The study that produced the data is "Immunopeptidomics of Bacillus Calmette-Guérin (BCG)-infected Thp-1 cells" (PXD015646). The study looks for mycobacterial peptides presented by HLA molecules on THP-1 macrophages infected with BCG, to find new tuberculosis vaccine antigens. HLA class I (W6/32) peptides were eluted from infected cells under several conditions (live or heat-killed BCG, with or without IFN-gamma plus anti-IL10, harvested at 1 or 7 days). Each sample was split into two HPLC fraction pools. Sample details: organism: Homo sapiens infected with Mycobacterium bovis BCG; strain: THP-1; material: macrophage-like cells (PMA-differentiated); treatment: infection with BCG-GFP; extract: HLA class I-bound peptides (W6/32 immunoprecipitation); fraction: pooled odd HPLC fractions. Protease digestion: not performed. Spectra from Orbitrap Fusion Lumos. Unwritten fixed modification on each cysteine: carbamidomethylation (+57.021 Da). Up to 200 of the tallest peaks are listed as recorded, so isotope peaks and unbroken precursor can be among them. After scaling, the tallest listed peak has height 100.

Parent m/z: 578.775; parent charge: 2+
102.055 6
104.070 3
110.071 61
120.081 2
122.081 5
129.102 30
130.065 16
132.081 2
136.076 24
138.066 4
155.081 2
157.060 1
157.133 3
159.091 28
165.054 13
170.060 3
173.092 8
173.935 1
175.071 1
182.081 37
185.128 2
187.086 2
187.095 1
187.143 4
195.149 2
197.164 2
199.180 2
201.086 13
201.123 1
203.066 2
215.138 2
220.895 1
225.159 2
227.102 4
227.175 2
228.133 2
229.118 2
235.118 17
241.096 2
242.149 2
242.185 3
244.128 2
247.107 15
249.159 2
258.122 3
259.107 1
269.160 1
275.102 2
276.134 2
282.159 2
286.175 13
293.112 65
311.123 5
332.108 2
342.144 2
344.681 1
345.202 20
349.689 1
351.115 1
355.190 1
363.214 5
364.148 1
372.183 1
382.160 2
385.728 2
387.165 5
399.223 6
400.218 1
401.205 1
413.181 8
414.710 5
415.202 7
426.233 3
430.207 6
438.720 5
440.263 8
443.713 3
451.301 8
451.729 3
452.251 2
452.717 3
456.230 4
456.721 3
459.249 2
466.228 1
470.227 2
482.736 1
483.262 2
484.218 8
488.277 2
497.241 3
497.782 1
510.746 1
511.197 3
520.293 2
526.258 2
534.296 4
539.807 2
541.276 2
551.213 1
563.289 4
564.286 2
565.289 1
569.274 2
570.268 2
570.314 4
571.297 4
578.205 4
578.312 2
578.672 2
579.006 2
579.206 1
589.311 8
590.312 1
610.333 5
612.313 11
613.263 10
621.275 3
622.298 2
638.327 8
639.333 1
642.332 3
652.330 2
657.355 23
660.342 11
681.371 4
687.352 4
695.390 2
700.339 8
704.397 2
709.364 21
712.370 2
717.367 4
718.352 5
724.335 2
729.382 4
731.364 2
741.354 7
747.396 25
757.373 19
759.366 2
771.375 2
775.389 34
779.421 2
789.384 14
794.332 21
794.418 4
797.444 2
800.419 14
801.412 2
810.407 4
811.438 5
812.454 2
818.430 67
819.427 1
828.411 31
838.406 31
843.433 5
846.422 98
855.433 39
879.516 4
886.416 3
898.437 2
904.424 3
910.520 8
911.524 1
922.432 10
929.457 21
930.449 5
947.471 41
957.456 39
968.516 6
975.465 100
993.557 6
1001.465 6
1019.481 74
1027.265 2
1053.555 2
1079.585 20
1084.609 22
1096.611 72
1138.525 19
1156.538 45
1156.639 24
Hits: {"HPKPEWAEY": "high, 99%"}
Chemical formula: C55H73N13O15
Calculated monoisotopic mass: 1155.5349 Da
Bond coverage: 7 of 8
From protein: [F-actin]-monooxygenase MICAL2 (MICAL2, O94851)
Precursor neutral mass: 1155.535 Da
Ions assigned: y(1) 182.081, y(2) 311.123, y(3) 382.160, y(6) 794.332, y(7) 922.432, y(8) 1019.481, b(2) 235.118, b(3) 363.214, b(5) 589.311, b(6) 775.389, b(7) 846.422, b(8) 975.465, y(2)-H2O 293.112, y(3)-H2O 364.148, y(7)-H2O 904.424, y(7)-H2O 2+ 452.717, y(8)-H2O 1001.465, b(3)-H2O 345.202, b(5)-H2O 571.297, b(6)-H2O 757.373, b(7)-H2O 828.411, b(7)-H2O 2+ 414.710, b(7)-NH3 2+ 415.202, b(8)-H2O 957.456, a(6) 747.396, a(7) 818.430, a(8) 947.471, precursor-NH3 2+ 570.268, precursor 1156.538, internal AE-CO 173.092, internal AE 201.086, internal PE 227.102, internal WA 258.122, internal EWA 387.165, internal PEW 413.181, internal PKPE 452.251, internal PEWA 484.218, internal KPEW 541.276, internal PEWAE 613.263, internal PKPEW 638.327, internal PKPEWA 709.364, E immonium 102.055, H immonium 110.071, Y immonium 136.076, W immonium 159.091, b(5) isotope 590.312, internal PKPEW isotope 639.333, a(7) isotope 819.427